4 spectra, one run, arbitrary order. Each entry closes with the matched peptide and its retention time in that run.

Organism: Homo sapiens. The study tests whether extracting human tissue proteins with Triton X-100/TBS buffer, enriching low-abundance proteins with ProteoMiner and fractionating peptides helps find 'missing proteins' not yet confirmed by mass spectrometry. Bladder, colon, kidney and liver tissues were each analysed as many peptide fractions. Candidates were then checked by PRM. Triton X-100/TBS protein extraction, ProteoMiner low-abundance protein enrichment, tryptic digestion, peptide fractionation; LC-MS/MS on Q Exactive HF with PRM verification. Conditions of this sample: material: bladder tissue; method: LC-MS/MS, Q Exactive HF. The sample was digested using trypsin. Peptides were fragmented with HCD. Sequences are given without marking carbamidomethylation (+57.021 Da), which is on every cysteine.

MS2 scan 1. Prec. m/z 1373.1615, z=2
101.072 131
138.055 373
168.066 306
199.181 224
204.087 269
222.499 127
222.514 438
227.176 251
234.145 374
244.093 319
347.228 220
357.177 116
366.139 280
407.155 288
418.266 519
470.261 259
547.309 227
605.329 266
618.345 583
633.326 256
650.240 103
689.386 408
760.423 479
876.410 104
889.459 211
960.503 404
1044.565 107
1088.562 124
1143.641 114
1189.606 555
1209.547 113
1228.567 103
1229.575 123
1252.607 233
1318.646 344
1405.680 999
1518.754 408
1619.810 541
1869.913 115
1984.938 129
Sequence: LLQDYQDSYTLSETQAEAAAEALSK
Estimated confidence: very high, 99%
Matched peaks: y14 = 1405.68, y6 = 618.35, y12 = 1189.61, y16 = 1619.81, y4 = 418.27, y8 = 760.42, y7 = 689.39, y15 = 1518.75, y10 = 960.50, y2 = 234.15, y13 = 1318.65, int(QD) = 244.09, int(QDY) = 407.16, a5 = 605.33, b4 = 470.26, b5 = 633.33, b2 = 227.18, y5 = 547.31, a2 = 199.18, y3 = 347.23, y9 = 889.46, imm. Q = 101.07, y19 = 1984.94, y11 = 1088.56, int(LQD) = 357.18, y18 = 1869.91, b10-H2O = 1209.55, b7 = 876.41
Elution time: 85.5 minutes

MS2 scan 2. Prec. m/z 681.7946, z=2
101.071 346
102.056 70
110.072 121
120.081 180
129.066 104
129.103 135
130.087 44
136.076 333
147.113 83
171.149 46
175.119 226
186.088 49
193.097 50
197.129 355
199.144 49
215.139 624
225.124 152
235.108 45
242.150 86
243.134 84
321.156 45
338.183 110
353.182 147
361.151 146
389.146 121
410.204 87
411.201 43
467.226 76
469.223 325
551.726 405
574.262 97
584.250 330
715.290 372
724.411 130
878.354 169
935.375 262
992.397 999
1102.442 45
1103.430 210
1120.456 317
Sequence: EIQGGYMDMYR
Estimated confidence: very high, 99%
Matched peaks: y8 = 992.40, a2 = 215.14, y9-H2O++ = 551.73, y5 = 715.29, imm. Q = 101.07, imm. Y = 136.08, y4 = 584.25, y3 = 469.22, y9 = 1120.46, y7 = 935.38, y1 = 175.12, y9-NH3 = 1103.43, y6 = 878.35, b2-H2O = 225.12, b3-H2O = 353.18, y2 = 338.18, b4-H2O = 410.20, int(IQ) = 242.15, b2 = 243.13, b5-H2O = 467.23, a1 = 102.06, int(QG) = 186.09, y9-H2O = 1102.44, y2-NH3 = 321.16
Elution time: 54.9 minutes

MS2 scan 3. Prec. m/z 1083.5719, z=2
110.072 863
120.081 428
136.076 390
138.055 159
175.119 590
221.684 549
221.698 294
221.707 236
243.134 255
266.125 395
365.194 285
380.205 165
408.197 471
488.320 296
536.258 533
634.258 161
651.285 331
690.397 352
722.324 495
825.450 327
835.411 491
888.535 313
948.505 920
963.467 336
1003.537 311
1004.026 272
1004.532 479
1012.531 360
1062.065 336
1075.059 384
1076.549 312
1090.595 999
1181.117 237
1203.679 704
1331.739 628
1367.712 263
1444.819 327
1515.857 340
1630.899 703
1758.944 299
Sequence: (+43.01)-VQHQDALQISDVVMASLLR
Estimated confidence: very high, 99%
Matched peaks: y10 = 1090.60, y17++ = 948.51, imm. H = 110.07, y11 = 1203.68, y15 = 1630.90, y12 = 1331.74, y1 = 175.12, b4 = 536.26, b6 = 722.32, b7 = 835.41, y18-NH3++ M+1 = 1004.53, b3 = 408.20, int(QH) = 266.13, p-NH3++ = 1075.06, y18++ = 1012.53, y6 = 690.40, y14 = 1515.86, b8 = 963.47, b5 = 651.29, y13 = 1444.82, y8 = 888.54, b9 = 1076.55, y18-H2O++ = 1003.54, y16 = 1758.94, y4 = 488.32, y18-NH3++ = 1004.03, a3 = 380.21, b5-NH3 = 634.26
Elution time: 106.6 minutes

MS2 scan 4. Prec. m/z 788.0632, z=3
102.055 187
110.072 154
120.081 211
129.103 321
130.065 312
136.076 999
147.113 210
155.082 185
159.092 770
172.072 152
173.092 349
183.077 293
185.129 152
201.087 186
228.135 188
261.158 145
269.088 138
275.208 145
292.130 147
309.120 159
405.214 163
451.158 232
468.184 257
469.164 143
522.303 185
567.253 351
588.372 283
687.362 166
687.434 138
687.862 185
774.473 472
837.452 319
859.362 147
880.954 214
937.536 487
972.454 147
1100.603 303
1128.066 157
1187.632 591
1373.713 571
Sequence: EAGNNVQYIWSYYSVAELKK
Estimated confidence: very high, 99%
Matched peaks: imm. Y = 136.08, imm. W = 159.09, y10 = 1187.63, y11 = 1373.71, y8 = 937.54, y7 = 774.47, b6-H2O = 567.25, a2 = 173.09, y1-H2O = 129.10, y9 = 1100.60, b2-H2O = 183.08, y5 = 588.37, b5-H2O = 468.18, y14-NH3++ = 880.95, y1 = 147.11, int(VQ) = 228.14, a1 = 102.06, b2 = 201.09, y11++ M+1 = 687.86, y11++ = 687.36, int(QYI) = 405.21, int(GN) = 172.07, int(QY) = 292.13, b8-NH3 = 859.36, y2 = 275.21, b5-NH3 = 469.16
Elution time: 87.5 minutes